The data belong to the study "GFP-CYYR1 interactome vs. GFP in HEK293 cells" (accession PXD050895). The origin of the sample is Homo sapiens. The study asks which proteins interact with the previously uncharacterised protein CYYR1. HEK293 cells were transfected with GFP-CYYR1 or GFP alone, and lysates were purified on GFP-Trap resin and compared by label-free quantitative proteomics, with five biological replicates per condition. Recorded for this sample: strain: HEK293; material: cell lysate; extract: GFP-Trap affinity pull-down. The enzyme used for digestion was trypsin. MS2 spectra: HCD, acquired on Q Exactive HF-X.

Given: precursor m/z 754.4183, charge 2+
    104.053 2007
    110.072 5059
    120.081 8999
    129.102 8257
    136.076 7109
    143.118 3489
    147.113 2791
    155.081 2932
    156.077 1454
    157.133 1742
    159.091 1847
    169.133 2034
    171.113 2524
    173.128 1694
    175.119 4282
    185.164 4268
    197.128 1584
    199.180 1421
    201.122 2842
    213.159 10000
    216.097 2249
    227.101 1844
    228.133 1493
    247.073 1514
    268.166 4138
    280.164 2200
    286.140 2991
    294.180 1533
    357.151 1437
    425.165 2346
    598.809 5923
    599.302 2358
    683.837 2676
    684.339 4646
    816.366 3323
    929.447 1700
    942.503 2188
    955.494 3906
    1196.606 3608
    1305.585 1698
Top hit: LVVPGLLGSMALSNH (fairly confident)
Modifications: none; Formula: C67H114N18O19S; Precursor error: -0.5 ppm; Explained intensity: 33%; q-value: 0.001; From protein: F-box only protein 3 (FBXO3, Q9UK99); Position in protein: 154-168; Peptide ends: one end was not made by the enzyme
Assigned peaks:
    104.053 2007 (immonium M)
    110.072 5059 (immonium H)
    120.081 8999 (none)
    129.102 8257 (none)
    136.076 7109 (none)
    143.118 3489 (none)
    147.113 2791 (none)
    155.081 2932 (none)
    156.077 1454 (y1)
    157.133 1742 (none)
    159.091 1847 (none)
    169.133 2034 (none)
    171.113 2524 (none)
    173.128 1694 (none)
    175.119 4282 (none)
    185.164 4268 (a2)
    197.128 1584 (none)
    199.180 1421 (none)
    201.122 2842 (none)
    213.159 10000 (b2)
    216.097 2249 (none)
    227.101 1844 (none)
    228.133 1493 (none)
    247.073 1514 (none)
    268.166 4138 (int PGL)
    280.164 2200 (none)
    286.140 2991 (none)
    294.180 1533 (none)
    357.151 1437 (y3)
    425.165 2346 (none)
    598.809 5923 (y12^2)
    599.302 2358 (none)
    683.837 2676 (none)
    684.339 4646 (none)
    816.366 3323 (y8)
    929.447 1700 (y9)
    942.503 2188 (none)
    955.494 3906 (none)
    1196.606 3608 (y12)
    1305.585 1698 (none)